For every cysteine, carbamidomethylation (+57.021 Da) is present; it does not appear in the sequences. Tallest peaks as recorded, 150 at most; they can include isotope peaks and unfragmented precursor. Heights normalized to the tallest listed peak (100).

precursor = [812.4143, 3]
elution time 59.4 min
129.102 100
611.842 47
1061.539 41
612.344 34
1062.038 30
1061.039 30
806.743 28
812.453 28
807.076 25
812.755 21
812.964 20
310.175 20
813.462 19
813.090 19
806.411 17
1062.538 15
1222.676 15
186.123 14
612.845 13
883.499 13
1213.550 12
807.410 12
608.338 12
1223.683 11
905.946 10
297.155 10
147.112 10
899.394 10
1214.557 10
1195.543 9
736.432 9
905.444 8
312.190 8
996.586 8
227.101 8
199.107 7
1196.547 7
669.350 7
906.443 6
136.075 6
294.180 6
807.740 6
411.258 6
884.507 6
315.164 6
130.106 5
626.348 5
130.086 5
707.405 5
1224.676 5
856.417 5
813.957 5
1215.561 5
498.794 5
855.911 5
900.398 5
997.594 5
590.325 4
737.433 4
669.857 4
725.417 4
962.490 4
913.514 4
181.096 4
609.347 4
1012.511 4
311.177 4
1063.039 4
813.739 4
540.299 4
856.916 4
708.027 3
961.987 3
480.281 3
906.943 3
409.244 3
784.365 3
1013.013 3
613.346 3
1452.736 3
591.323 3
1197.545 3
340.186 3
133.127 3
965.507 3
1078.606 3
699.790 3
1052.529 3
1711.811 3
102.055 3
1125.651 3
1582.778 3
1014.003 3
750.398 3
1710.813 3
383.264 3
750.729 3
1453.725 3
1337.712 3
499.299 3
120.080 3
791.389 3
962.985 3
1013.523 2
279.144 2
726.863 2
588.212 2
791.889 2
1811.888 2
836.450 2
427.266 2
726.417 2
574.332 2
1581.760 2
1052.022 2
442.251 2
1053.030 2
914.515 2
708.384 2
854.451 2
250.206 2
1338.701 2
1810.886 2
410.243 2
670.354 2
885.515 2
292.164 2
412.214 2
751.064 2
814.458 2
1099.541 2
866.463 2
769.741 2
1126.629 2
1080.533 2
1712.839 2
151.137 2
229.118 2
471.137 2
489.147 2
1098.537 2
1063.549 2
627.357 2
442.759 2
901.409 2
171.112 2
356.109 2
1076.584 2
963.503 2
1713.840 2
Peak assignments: y1 = 147.112; y2 = 310.175; y3 = 409.244; y4 = 480.281; y5 = 608.338; y6 = 736.432; y7 = 883.499; y7 2+ = 442.251; y8 = 996.586; y8 2+ = 498.794; y10 = 1222.676; y10 2+ = 611.842; y11 = 1337.712; y11 2+ = 669.350; y12 = 1452.736; y12 2+ = 726.863; y13 = 1581.760; y13 2+ = 791.389; y14 = 1710.813; y14 2+ = 855.911; y15 2+ = 905.444; y16 2+ = 961.987; y17 2+ = 1012.511; y18 2+ = 1061.039; b3 = 315.164; b4 = 412.214; b6 = 626.348; b7 = 725.417; b8 = 854.451; b10 = 1098.537; b11 = 1213.550; b18 2+ = 1014.003; y1-H2O = 129.102; y1-NH3 = 130.086; y2-H2O = 292.164; y7-NH3 = 866.463; y18-H2O 2+ = 1052.022; b3-H2O = 297.155; b7-H2O = 707.405; b7-NH3 = 708.384; b8-H2O = 836.450; b11-H2O = 1195.543; b16-NH3 = 1810.886; b16-NH3 2+ = 905.946; a1 = 102.055; precursor-H2O 3+ = 806.411; precursor-NH3 3+ = 806.743; internal-AV = 171.112; internal-PT-H2O = 181.096; internal-GK = 186.123; internal-PT = 199.107; internal-PE = 227.101; internal-VE = 229.118; internal-PTI-H2O = 294.180; internal-PTI = 312.190; internal-PEL = 340.186; internal-PTIV = 411.258; internal-KQAV = 427.266; internal-EEDD = 489.147; internal-PTIVE = 540.299; imm. F = 120.080; imm. Y = 136.075; y1-H2O iso1 = 130.106; y2 iso1 = 311.177; y8 2+ iso1 = 499.299; y5 iso1 = 609.347; y10 2+ iso1 = 612.344; y10 2+ iso2 = 612.845; y10 2+ iso3 = 613.346; b6 iso1 = 627.357; y11 2+ iso1 = 669.857; y11 2+ iso2 = 670.354; b7 iso1 = 726.417; y6 iso1 = 737.433; y13 2+ iso1 = 791.889; precursor-NH3 3+ iso1 = 807.076; precursor-NH3 3+ iso2 = 807.410; precursor-NH3 3+ iso3 = 807.740; y14 2+ iso1 = 856.417; y14 2+ iso2 = 856.916; y7 iso1 = 884.507; y7 iso2 = 885.515; b16-NH3 2+ iso1 = 906.443; b16-NH3 2+ iso2 = 906.943; y16 2+ iso1 = 962.490; y16 2+ iso2 = 962.985; y8 iso1 = 997.594; y17 2+ iso1 = 1013.013; y17 2+ iso2 = 1013.523; y18-H2O 2+ iso1 = 1052.529; y18-H2O 2+ iso2 = 1053.030; y18 2+ iso1 = 1061.539; y18 2+ iso2 = 1062.038; y18 2+ iso3 = 1062.538; b10 iso1 = 1099.541; b11-H2O iso1 = 1196.547; b11-H2O iso2 = 1197.545; b11 iso1 = 1214.557; b11 iso2 = 1215.561; y10 iso1 = 1223.683; y14 iso1 = 1711.811; b16-NH3 iso1 = 1811.888
First choice: EGKPTIVEEDDPELFKQAVYK
Match probability: 99%
Modified residues: none
Formula: C110H171N25O37
Explained intensity: 79%
Species: Homo sapiens
Order not shown by the fragments: E1-K3, P12-E13

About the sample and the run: Species of origin: Homo sapiens. Sample details: extract: whole proteome; method: triplex SILAC (light/medium/heavy), basic reversed-phase fractionation, Q Exactive; silac mix: light lenalidomide 1 uM, medium lenalidomide 10 uM, heavy DMSO; fraction: 18. The sample was digested using trypsin. Which fragmentation method? HCD.